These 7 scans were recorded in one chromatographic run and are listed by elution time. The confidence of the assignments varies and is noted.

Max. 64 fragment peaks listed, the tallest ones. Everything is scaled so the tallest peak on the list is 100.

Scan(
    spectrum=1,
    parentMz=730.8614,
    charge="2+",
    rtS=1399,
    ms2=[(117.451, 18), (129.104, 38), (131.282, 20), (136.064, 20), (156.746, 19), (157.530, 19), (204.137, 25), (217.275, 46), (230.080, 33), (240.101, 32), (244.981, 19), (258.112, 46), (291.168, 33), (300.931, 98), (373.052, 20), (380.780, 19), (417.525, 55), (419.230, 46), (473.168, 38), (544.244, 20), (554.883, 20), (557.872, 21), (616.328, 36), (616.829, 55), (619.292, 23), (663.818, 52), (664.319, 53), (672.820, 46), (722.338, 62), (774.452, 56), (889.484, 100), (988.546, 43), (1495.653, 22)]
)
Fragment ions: 204.14 y2, 291.17 y3, 419.23 y4, 774.45 y7, 889.48 y8, 988.55 y9, 616.33 y11^2, 230.08 b2, 473.17 b4, 129.10 y1-18, 722.34 parent-17^2
Leading candidate: NDDQVN[Deamidated]NKIQSGK
Chance of being right: 95%
Not ruled out: none in contention

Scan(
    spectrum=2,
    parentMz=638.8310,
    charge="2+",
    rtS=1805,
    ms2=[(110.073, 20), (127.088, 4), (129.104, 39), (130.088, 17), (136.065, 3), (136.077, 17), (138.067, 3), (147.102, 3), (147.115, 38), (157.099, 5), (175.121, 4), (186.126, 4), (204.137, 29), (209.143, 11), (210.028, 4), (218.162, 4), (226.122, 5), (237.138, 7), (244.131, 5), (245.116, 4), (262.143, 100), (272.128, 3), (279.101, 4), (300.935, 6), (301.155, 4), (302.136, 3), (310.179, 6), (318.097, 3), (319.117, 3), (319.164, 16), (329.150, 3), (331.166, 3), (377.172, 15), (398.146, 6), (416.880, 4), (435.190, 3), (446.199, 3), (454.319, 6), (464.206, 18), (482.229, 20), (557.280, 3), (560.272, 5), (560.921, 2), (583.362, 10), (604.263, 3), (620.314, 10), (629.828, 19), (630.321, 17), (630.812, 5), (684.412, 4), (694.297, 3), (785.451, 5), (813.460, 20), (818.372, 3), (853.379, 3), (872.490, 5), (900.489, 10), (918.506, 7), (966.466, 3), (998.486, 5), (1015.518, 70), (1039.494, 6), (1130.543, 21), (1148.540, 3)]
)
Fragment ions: 147.12 y1, 262.14 y2, 377.17 y3, 464.21 y4, 694.30 y6, 454.32 b4, 583.36 b5, 684.41 b6, 813.46 b7, 900.49 b8, 1015.52 b9, 1130.54 b10, 129.10 y1-18, 130.09 y1-17, 244.13 y2-18, 245.12 y2-17, 998.49 b9-17, 872.49 a8, 629.83 parent-18^2, 630.32 parent-17^2, 318.10 SN[Deamidated]D internal
Leading candidate: RIAIETESN[Deamidated]DK
Chance of being right: 99%
Not ruled out: none in contention

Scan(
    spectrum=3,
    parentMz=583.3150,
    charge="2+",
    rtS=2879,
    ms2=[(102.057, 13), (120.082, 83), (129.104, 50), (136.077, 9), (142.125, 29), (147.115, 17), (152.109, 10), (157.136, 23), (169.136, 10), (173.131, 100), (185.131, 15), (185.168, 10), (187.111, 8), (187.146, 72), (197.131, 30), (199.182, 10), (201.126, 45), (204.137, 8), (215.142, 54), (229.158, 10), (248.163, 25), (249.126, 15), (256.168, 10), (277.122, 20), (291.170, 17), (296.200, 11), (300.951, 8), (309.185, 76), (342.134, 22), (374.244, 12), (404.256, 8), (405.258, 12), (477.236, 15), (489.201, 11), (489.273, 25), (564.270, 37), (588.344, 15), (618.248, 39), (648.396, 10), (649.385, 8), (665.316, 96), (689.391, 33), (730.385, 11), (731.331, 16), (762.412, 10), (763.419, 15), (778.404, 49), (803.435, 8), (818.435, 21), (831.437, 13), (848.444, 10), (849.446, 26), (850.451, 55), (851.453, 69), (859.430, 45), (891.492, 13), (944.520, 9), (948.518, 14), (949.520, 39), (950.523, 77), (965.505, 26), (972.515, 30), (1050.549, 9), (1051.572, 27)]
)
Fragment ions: 147.12 y1, 374.24 y3, 489.27 y4, 588.34 y5, 689.39 y6, 818.44 y7, 965.51 y8, 201.13 b2, 477.24 b4, 129.10 y1-18, 173.13 a2, 102.06 E immonium, 120.08 F immonium
Leading candidate: SLFETVN[Deamidated]NLK
Chance of being right: 98%
Not ruled out: none in contention

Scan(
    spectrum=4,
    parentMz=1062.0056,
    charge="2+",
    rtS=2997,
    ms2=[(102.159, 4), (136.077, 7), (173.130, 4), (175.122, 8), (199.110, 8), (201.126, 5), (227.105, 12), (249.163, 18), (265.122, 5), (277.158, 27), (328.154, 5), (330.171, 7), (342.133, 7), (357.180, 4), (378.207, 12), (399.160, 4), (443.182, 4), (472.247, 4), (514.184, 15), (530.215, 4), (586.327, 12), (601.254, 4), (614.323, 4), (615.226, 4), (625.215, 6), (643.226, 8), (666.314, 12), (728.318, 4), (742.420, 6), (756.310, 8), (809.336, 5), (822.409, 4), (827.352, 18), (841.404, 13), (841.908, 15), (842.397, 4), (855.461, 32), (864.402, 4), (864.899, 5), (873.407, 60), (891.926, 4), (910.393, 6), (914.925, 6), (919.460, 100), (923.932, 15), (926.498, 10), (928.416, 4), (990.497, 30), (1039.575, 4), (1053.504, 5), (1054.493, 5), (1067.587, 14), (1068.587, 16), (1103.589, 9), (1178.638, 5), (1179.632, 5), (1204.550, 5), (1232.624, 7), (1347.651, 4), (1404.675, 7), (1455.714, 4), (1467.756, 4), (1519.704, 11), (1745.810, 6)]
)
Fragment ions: 175.12 y1, 666.31 y5, 822.41 y7, 919.46 y8, 990.50 y9, 1103.59 y10, 1232.62 y11, 1347.65 y12, 1404.68 y13, 1519.70 y14, 1745.81 y16, 873.41 y16^2, 923.93 y17^2, 277.16 b2, 378.21 b3, 1204.55 b11, 855.46 y8-64, 926.50 y9-64, 1455.71 y14-64, 841.40 y16-64^2, 864.40 y16-18^2, 864.90 y16-17^2, 891.93 y17-64^2, 914.93 y17-18^2, 249.16 a2, 199.11 TP internal, 227.11 PE internal, 265.12 YT internal, 328.15 TPE internal, 342.13 PEN[Deamidated] internal, 443.18 TPEN[Deamidated] internal, 514.18 PEN[Deamidated]GD internal, 643.23 PEN[Deamidated]GDE internal, 136.08 Y immonium, 841.91 y16-64^2+i
Leading candidate: IYTPEN[Deamidated]GDELAPGVNM[Oxidation]MVR
Chance of being right: 50%
Not ruled out: IYTPEN[Deamidated]GDELAPGVNMM[Oxidation]VR 45%
These differ only in where the modification sits.

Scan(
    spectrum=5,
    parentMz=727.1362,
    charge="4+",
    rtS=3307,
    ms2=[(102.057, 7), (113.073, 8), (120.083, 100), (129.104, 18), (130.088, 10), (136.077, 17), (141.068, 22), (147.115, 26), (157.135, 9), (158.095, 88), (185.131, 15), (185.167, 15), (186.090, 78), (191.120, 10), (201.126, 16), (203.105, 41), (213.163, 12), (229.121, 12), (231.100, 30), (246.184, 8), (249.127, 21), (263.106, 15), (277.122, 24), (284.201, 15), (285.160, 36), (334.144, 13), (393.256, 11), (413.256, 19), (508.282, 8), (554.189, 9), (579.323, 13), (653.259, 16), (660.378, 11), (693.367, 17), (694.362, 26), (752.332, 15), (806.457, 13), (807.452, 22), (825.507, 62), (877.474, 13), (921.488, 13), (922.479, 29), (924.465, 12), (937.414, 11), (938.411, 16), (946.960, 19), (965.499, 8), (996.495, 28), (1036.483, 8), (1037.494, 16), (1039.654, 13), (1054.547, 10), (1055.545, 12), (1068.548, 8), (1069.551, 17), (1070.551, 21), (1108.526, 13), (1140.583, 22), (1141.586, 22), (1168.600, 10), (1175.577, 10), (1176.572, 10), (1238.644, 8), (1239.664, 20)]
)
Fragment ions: 147.12 y1, 825.51 y7, 413.26 y7^2, 806.46 y14^2, 231.10 b2, 129.10 y1-18, 130.09 y1-17, 203.11 a2, 102.06 E immonium, 136.08 Y immonium
Leading candidate: TEEEELREIYNMEVVTIPTNRPIK via the M+2 peak
Chance of being right: 60%
Not ruled out: none in contention

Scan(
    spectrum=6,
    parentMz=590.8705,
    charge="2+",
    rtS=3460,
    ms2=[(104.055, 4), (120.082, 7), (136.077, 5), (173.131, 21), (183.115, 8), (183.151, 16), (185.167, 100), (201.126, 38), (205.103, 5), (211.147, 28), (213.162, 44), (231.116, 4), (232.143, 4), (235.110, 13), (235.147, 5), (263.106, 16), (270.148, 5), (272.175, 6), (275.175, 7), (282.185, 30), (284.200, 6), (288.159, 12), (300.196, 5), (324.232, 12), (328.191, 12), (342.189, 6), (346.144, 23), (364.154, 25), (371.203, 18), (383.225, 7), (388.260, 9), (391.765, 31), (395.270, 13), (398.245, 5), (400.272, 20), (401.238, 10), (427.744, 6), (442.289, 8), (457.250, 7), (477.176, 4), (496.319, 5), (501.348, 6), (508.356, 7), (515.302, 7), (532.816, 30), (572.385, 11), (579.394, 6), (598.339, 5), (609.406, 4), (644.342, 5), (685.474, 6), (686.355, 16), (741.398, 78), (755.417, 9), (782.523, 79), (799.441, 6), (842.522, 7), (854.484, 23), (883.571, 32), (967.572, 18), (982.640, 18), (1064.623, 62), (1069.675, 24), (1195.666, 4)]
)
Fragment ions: -
Leading candidate: no peptide assigned

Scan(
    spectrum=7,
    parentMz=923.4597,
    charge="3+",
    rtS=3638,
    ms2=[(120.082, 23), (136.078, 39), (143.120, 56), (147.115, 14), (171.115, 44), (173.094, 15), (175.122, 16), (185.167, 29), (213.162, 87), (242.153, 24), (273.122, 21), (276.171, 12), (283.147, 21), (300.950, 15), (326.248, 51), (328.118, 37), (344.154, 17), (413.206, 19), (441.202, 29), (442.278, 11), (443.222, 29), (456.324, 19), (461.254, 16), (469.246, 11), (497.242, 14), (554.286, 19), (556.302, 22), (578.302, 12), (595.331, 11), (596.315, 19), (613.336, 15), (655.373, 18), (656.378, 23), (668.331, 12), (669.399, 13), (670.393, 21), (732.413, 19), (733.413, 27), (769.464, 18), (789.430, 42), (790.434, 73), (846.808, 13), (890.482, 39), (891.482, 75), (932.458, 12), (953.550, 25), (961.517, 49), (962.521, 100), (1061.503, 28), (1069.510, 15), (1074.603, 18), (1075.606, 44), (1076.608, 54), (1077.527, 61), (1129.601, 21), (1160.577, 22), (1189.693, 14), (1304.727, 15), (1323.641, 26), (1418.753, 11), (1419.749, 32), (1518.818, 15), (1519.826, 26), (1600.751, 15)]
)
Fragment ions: 147.12 y1, 932.46 y7, 1061.50 y8, 1160.58 y9, 1323.64 y10, 1600.75 y12, 1077.53 y17^2, 171.12 b2, 242.15 b3, 613.34 b7, 497.24 b6-17, 595.33 b7-18, 596.32 b7-17, 143.12 a2, 136.08 Y immonium
Leading candidate: GIATGNVPDDILNYYVEQDEHYLK via the M+2 peak
Chance of being right: 90%
Not ruled out: none in contention

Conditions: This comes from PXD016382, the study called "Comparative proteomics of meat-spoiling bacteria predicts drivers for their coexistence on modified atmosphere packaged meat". Recorded for this sample: material: bacterial cells; medium: meat simulation medium; time: exponential growth phase. The proteins underwent trypsin digestion. Note that the data were acquired on Q Exactive HF-X with HCD fragmentation.